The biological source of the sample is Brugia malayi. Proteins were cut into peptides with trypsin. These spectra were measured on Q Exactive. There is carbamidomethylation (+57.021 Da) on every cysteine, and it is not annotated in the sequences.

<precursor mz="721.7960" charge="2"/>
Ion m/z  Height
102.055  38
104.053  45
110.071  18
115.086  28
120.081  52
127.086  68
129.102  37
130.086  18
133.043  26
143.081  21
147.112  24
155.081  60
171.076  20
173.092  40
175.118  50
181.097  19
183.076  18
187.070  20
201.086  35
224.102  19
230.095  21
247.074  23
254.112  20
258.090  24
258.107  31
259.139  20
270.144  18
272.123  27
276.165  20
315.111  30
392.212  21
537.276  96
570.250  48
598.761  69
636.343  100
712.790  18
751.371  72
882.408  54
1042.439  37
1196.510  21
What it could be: {"MDGPCMDVGGFTR": "99%"}
Modified residues: only the fixed ones
Chemical formula: C58H91N17O20S3
Calculated mass: 1441.5788 Da
Bond coverage: 9 of 12
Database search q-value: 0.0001
Stretches of unproven order: M1-D2, G9-F11
Fragment ions: 104.053 (imm. M) | 120.081 (imm. F) | 127.086 (int GP-CO) | 133.043 (imm. C(cam)) | 155.081 (int GP) | 175.118 (y1) | 230.095 (int PC-CO) | 247.074 (b2) | 258.090 (int PC) | 259.139 (y2-NH3) | 272.123 (int DVG) | 276.165 (y2) | 315.111 (int GPC) | 537.276 (y5) | 570.250 (y10++) | 598.761 (y11++) | 636.343 (y6) | 712.790 (precursor-H2O++) | 751.371 (y7) | 882.408 (y8) | 1042.439 (y9) | 1196.510 (y11)